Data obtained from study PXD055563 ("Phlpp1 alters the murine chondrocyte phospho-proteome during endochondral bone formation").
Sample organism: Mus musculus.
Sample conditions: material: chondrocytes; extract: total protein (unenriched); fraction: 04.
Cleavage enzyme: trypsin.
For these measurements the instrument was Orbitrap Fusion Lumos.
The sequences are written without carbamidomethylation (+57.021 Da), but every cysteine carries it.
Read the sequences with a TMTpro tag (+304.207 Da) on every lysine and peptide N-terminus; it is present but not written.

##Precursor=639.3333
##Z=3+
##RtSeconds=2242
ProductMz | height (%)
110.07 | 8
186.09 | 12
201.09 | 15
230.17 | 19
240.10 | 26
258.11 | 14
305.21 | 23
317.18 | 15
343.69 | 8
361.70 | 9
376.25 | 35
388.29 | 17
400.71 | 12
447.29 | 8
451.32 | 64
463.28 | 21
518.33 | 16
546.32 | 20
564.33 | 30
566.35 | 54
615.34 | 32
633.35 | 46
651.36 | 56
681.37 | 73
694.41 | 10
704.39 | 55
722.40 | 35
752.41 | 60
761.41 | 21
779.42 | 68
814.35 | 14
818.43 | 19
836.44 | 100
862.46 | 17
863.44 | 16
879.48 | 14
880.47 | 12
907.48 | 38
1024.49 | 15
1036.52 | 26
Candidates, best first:
1. ASTSAGGAEQADDK (99%)
Elemental formula: C66[13C]14H132N18[15N]4O31
Share of listed intensity explained: 85%
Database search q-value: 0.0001
Protein match: Paternally-expressed gene 3 protein (Peg3, Q3URU2)
Protein positions: 1532-1545
Protein's organism: Mus musculus
Precursor neutral mass: 1914.978 Da
Peaks accounted for:
int(AGG): 186.09
int(AE): 201.09
int(EQ-H2O): 240.10
int(EQ): 258.11
cleaved tag: 305.21
b1: 376.25
y1: 451.32
b2: 463.28
b3-H2O: 546.32
b3: 564.33
y2: 566.35
b4-H2O: 633.35
b4: 651.36
y3: 681.37
a5: 694.41
b5-H2O: 704.39
b5: 722.40
y4: 752.41
b6-H2O: 761.41
b6: 779.42
b7-H2O: 818.43
b7: 836.44
y5-H2O: 862.46
y5-NH3: 863.44
a8: 879.48
y5: 880.47
b8: 907.48
b9: 1036.52